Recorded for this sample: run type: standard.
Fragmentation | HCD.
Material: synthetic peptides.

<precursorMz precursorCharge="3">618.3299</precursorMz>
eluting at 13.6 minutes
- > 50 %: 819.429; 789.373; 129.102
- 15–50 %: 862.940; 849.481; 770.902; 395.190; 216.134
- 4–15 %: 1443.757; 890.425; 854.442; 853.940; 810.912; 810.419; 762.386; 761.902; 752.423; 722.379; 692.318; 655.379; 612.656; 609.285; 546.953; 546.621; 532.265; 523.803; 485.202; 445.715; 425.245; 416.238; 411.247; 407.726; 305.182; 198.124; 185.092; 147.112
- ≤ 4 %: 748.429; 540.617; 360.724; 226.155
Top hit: KSPPPKTNLTPGQSDSAK, 99%
Modified residues: none | Monoisotopic mass: 1851.9690 Da | Precursor mass error: -0.6 ppm | Intensity explained: 86% | Bond coverage: 9 of 17 | Residues whose order the peaks leave open: P5-L9, G12-D15, S16-A17
Assignments: {"y1": 147.112, "y3": 305.182, "y7": 692.318, "y8": 789.373, "y8++": 395.190, "y9": 890.425, "y9++": 445.715, "y14": 1443.757, "y14++": 722.379, "y15++": 770.902, "y16++": 819.429, "y16+++": 546.621, "y17++": 862.940, "b2": 216.134, "b17++": 853.940, "y1-H2O": 129.102, "y15-H2O++": 761.902, "y15-NH3++": 762.386, "y16-H2O++": 810.419, "y16-NH3++": 810.912, "y17-NH3++": 854.442, "b2-H2O": 198.124, "b10-H2O++": 523.803, "p-NH3+++": 612.656, "SP internal": 185.092, "PK internal": 226.155, "PGQSD internal": 485.202, "PKTNLT internal": 655.379, "y16+++ iso1": 546.953}